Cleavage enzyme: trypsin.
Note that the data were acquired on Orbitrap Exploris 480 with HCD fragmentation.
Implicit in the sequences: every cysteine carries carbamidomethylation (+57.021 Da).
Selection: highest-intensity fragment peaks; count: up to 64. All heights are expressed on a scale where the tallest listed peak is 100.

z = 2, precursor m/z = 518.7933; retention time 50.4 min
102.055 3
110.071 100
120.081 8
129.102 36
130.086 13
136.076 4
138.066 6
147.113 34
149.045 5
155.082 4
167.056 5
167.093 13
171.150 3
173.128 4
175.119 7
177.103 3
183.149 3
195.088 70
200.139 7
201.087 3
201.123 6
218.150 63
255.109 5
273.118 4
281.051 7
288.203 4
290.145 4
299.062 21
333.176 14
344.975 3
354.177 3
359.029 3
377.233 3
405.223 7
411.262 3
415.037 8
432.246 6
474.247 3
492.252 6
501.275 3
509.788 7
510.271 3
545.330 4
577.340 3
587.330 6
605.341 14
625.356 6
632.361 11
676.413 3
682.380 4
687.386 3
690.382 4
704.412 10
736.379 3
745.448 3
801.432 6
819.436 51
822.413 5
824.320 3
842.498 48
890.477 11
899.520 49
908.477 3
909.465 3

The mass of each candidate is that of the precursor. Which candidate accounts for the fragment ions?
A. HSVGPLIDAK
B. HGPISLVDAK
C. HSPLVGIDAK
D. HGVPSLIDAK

HGPISLVDAK, listed as B.

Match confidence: 99%
Assigned peaks:
110.071	H immonium
195.088	b2
218.150	y2
819.436	b8
899.520	y9
842.498	y8
129.102	y1-H2O
147.113	y1
333.176	y3
605.341	b6
130.086	y1-NH3
167.093	a2
632.361	y6
890.477	b9
704.412	b7
405.223	b4
509.788	parent-H2O(2+)
200.139	y2-H2O
432.246	y4
625.356	int PISLVD
201.123	y2-NH3
492.252	b5
801.432	b8-H2O
587.330	b6-H2O
545.330	y5
155.082	int GP
676.413	a7
474.247	b5-H2O
745.448	y7
411.262	int PISL